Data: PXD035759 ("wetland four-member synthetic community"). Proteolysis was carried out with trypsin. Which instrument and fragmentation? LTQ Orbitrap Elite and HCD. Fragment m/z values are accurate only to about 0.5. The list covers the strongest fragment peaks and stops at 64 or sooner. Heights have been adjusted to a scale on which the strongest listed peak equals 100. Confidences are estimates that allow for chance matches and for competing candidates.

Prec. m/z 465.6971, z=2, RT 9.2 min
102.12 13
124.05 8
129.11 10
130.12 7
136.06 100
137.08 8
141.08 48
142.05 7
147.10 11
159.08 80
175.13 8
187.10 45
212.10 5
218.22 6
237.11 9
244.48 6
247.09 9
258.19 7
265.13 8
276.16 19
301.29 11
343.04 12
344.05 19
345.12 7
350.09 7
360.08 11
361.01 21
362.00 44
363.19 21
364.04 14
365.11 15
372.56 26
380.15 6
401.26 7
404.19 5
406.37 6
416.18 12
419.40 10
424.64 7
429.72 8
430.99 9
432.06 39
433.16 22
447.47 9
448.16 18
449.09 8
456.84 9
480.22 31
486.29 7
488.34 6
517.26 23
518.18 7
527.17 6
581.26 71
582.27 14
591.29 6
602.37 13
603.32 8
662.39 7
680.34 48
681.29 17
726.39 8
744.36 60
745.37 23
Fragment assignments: 136.06: imm(Y) | 159.08: a2 | 581.26: y5 | 744.36: y6 | 187.10: b2 | 480.22: y4 | 745.37: y6 isotope | 365.11: y3 | 582.27: y5 isotope | 147.10: y1 | 129.11: y1-H2O | 456.84: p-H2O 2+ | 726.39: y6-H2O | 350.09: b3 | 218.22: y2
Match: GEYTDM[Oxidation]AK
ID confidence: very high
PTMs: oxidation on M6 | Molecular formula: C38H59N9O16S | Calculated monoisotopic mass: 929.3800 Da | Source protein: Peptidase S8 and S53 subtilisin kexin sedolisin (Ccel_3196, B8I0G0) | Position in protein: 339-346 | Organism: Ruminiclostridium cellulolyticum | Observed mass: 929.380 Da | Residues the ladder does not order: G1-E2